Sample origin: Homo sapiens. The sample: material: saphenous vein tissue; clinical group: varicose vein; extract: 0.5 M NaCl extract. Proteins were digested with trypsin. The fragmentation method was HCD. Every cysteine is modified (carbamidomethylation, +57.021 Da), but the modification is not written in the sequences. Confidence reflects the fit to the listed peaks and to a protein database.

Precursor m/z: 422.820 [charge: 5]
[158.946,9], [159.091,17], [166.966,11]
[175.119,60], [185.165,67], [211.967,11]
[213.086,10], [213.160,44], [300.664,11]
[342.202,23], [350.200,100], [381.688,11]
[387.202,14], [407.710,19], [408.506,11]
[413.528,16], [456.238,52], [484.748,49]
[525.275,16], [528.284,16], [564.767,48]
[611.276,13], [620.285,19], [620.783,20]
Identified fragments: 159.091: immonium W, 175.119: y1, 185.165: a2, 213.086: int PD, 213.160: b2, 300.664: y5++, 342.202: b3, 350.200: y6++, 387.202: y3, 407.710: y7++, 456.238: y8++, 484.748: y9++, 525.275: int PDVGR, 528.284: b4, 564.767: y10++, 620.285: y11-H2O++, 620.783: y11-NH3++
Peptide call: LVEWIIVQ[Deamidated]CGPDVGRPDR
P(correct): 0.90
Also possible: LVEWIIVQCGPDVGRPDR at M+1 (0.10)
The 1 Da shift has two readings: isotope or deamidation.
Elemental formula: C93H148N26O28S; Matched intensity: 88%; Backbone bonds with an ion: 11 of 17; Neutral mass: 2109.064 Da; Stretches of unproven order: L1-V2, I5-Q8, G14-R15, P16-D17